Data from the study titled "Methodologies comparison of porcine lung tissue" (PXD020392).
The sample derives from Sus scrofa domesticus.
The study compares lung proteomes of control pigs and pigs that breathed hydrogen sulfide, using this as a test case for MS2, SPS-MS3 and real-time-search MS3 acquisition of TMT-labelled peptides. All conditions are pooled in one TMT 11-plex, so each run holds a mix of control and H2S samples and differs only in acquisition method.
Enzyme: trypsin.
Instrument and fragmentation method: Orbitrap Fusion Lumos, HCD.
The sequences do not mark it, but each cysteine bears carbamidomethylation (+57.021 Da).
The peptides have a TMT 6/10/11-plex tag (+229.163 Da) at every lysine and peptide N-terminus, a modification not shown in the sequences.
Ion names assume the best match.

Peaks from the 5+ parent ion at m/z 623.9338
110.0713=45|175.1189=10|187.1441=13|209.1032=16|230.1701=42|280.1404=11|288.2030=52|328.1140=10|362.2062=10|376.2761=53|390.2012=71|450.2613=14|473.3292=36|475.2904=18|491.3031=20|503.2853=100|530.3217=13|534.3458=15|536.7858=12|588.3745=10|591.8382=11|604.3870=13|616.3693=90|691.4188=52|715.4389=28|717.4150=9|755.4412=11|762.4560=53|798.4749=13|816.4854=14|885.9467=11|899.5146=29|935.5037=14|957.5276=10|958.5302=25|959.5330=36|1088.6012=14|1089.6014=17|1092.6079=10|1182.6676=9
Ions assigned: y1 (376.28), y2 (491.30), y3 (604.39), y4 (691.42), y5 (762.46), y6 (899.51), y6++ (450.26), y9 (1182.67), y9++ (591.84), y14++ (885.95), b1 (390.20), b2 (503.29), b3 (616.37), b4 (715.44), b5 (816.49), b5-H2O (798.47), a1 (362.21), a2 (475.29), a3 (588.37), internal AH (209.10), internal AAH (280.14), internal PDD (328.11), imm H (110.07), tag ion (230.17)
Matches:
1) CLLVTLAAHHPDDFNPSVHASLDK | secure
Calculated monoisotopic mass: 3114.6326 Da; Intensity explained: 72%; Bonds covered: 13 of 23; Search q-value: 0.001; Precursor neutral mass: 3114.633 Da; Order not shown by the fragments: L6-H10, P11-N15, P16-V18